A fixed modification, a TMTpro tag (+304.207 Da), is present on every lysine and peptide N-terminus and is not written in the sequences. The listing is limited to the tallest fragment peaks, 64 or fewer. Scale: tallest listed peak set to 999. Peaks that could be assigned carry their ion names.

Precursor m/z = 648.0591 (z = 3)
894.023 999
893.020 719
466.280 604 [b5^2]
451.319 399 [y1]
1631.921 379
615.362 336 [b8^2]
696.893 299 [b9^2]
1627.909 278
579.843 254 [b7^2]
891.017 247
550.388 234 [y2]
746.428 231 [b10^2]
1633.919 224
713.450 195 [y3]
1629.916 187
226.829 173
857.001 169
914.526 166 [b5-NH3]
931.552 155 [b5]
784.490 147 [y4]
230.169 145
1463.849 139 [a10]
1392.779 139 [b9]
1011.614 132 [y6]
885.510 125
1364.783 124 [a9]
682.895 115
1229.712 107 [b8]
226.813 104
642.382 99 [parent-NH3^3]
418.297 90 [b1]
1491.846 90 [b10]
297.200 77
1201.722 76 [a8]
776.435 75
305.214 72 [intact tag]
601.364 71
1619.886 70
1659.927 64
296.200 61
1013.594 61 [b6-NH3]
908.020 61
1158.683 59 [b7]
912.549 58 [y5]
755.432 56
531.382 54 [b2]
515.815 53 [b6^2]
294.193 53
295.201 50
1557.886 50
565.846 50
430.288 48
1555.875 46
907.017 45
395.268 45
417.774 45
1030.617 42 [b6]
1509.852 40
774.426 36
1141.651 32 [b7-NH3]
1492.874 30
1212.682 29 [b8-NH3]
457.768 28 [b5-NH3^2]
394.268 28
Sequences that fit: {"ILREDVQAYVK": "99%"}
Modifications: only the fixed ones; Molecular formula: C76[13C]14H150N18[15N]4O24; Calculated monoisotopic mass: 1941.1544 Da; Share of listed intensity explained: 48%; Bond coverage: 8 of 10

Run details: Enzymatic digestion was performed using trypsin. Mass spectrometer used: Orbitrap Fusion Lumos.